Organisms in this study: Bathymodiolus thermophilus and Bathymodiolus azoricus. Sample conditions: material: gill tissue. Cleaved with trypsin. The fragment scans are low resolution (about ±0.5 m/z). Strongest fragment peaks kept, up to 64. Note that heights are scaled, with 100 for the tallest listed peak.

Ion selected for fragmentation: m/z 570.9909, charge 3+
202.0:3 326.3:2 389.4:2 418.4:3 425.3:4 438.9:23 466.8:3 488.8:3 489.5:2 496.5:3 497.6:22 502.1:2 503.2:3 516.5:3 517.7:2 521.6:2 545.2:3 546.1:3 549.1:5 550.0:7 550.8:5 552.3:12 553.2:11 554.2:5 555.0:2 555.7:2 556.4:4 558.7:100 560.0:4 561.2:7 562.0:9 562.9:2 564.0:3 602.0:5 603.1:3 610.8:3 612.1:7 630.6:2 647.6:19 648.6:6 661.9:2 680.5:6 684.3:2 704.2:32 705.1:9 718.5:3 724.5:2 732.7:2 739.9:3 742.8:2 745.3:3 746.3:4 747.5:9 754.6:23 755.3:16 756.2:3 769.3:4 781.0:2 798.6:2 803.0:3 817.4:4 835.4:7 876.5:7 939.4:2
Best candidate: LVHIWSVPVQYLTR, strong, 90%
Modified residues: none | Elemental formula: C82H127N21O19 | Calculated mass: 1709.9617 Da | Bond coverage: 3 of 13 | Observed mass: 1709.951 Da | Order not fixed by the main ion series: L1-V7, P8-Q10, L12-R14
Fragment matches:
389.4  y3
438.9  y7++
552.3  y4
835.4  b7
876.5  y7